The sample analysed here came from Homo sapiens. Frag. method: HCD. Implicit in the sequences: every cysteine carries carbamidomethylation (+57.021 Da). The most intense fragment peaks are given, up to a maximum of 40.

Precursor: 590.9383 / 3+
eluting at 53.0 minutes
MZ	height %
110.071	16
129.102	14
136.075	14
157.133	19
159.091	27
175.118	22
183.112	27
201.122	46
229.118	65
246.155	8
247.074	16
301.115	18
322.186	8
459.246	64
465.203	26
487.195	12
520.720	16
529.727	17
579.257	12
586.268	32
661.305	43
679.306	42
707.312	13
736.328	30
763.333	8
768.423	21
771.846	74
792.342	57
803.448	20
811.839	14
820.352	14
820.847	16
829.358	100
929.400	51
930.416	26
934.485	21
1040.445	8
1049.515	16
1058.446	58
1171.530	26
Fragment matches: 175.118 -> y1 | 322.186 -> y2 | 459.246 -> y3 | 661.305 -> y5 | 792.342 -> y6 | 929.400 -> y7 | 465.203 -> y7(2+) | 1058.446 -> y8 | 529.727 -> y8(2+) | 1171.530 -> y9 | 586.268 -> y9(2+) | 679.306 -> y10(2+) | 736.328 -> y11(2+) | 771.846 -> y12(2+) | 829.358 -> y13(2+) | 229.118 -> b2 | 520.720 -> y8-H2O(2+) | 763.333 -> y12-NH3(2+) | 820.352 -> y13-H2O(2+) | 820.847 -> y13-NH3(2+) | 201.122 -> a2 | 301.115 -> internal-DAN | 487.195 -> internal-DANW | 110.071 -> H immonium | 159.091 -> W immonium
Interpretation: LDANWLEHMSDHFR (confident)
PTMs: none | Elemental formula: C78H111N23O23S | Theoretical neutral mass: 1769.7944 Da | Share of listed intensity explained: 78% | Backbone bonds with an ion: 12 of 13 | From protein: Raftlin (RFTN1, Q14699) | Position in protein: 314-327 | Species: Homo sapiens | Neutral mass: 1769.793 Da | Order taken from the database: S10-D11